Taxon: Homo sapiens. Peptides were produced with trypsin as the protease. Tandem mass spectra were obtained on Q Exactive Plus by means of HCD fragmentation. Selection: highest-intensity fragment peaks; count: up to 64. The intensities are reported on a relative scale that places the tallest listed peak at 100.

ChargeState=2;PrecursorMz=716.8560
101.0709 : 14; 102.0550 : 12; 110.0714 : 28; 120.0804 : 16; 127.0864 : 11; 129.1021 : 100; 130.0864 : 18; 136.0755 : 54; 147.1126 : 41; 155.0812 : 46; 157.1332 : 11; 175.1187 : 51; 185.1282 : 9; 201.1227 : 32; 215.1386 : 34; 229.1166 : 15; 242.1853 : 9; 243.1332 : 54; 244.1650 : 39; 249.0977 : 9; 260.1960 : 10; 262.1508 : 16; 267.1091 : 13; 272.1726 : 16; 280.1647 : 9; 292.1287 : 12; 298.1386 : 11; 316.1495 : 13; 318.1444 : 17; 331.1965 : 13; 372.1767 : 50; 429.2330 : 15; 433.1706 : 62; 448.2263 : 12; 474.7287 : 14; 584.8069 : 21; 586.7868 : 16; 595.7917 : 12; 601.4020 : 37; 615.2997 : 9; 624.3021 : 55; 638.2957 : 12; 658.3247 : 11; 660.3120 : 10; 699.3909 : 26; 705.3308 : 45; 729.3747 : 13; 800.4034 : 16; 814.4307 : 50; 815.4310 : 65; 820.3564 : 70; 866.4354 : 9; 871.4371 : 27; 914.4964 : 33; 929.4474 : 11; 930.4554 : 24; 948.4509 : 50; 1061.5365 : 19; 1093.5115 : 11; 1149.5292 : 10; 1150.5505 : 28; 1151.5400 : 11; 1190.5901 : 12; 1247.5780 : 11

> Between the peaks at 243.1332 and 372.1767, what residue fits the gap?
gap=129.0435; residue=glutamate (E); residue mass=129.0426

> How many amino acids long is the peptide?
Length: 12 residues.

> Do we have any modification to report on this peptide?
Nope.

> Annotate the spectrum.
  175.1187 y1
  262.1508 y2
  448.2263 y3
  705.3308 y6
  820.3564 y7
  948.4509 y8
  474.7287 y8^2
  1061.5365 y9
  595.7917 y10^2
  660.3120 y11^2
  243.1332 b2
  372.1767 b3
  586.7868 y10-H2O^2
  215.1386 a2
  102.0550 immonium E

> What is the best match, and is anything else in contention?
#1 LEELKDGAEWSR (99%)

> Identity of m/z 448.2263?
m/z 448.2263 represents y3, namely the last 3 residues (WSR), charge 1+.

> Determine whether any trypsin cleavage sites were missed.
1 (after K5).

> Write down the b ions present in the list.
b2 and b3.